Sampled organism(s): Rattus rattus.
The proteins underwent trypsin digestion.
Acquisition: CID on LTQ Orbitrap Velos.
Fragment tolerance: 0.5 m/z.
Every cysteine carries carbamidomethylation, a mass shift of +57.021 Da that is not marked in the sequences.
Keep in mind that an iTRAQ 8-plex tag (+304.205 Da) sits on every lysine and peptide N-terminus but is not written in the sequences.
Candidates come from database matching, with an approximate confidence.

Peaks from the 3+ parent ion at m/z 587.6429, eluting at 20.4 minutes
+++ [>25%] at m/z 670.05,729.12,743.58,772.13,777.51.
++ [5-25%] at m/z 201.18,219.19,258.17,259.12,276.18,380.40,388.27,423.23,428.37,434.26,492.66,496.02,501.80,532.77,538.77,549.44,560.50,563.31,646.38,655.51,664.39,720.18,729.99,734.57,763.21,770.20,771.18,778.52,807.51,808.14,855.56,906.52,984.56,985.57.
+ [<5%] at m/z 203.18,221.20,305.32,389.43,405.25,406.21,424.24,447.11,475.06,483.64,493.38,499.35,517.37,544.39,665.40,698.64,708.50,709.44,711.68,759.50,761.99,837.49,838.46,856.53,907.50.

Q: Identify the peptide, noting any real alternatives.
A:
  EETIEKM(+15.99)QE (confidence 0.99)

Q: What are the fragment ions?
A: 276.18 = y2, 423.23 = y3, 855.56 = y4, 428.37 = y4++, 984.56 = y5, 492.66 = y5++, 549.44 = y6++, 434.26 = b1, 563.31 = b2, 777.51 = b4, 906.52 = b5, 670.05 = b6++, 743.58 = b7++, 807.51 = b8++, 258.17 = y2-H2O, 405.25 = y3-H2O, 837.49 = y4-H2O, 646.38 = b3-H2O, 759.50 = b4-H2O, 380.40 = b4-H2O++, 664.39 = b3 or y8++, 424.24 = y3 M+1, 778.52 = b4 M+1, 856.53 = y4 M+1, 907.50 = b5 M+1, 985.57 = y5 M+1

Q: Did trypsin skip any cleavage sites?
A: 1, on the C-terminal side of K6.